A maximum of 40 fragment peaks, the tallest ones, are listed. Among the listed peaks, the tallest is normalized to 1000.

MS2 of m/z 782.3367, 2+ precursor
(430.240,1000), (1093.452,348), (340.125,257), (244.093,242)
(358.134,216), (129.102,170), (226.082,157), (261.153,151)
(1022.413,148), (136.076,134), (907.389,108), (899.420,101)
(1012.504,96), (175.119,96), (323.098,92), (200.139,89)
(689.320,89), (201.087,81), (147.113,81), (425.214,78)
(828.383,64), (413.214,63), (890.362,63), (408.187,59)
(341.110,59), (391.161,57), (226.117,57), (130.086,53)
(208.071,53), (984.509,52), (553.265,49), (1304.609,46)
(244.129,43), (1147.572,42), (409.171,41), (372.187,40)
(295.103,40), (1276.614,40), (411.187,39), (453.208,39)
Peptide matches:
1) ENNIADW(diox)GSDPASR - 90%
Modifications: dioxidation on W7 | Theoretical neutral mass: 1562.6597 Da | Share of listed intensity explained: 61% | Bond coverage: 8 of 13 | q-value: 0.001 | Residues whose order the peaks leave open: E1-N2, G8-D10, P11-S13
Peak labels:
ion	m/z
y_1	175.119
b_2-18	226.082
b_2	244.093
b_3-18	340.125
b_3-17	341.110
b_3	358.134
y_4-17	413.214
y_4	430.240
b_4-18	453.208
y_7	689.320
y_8-17	890.362
y_8	907.389
y_9	1022.413
y_10	1093.452

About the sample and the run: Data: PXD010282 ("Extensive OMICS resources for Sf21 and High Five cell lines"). Species listed for the study: Spodoptera frugiperda and Trichoplusia ni. Sample conditions: strain: Sf21; material: cells; extract: tryptic peptides, high pH reversed-phase prefractionated; method: MaxQuant Andromeda peak list, HCD FTMS. The enzyme used for digestion was trypsin. Fragment m/z values are singly charged equivalents where a charge could be assigned, and as recorded otherwise.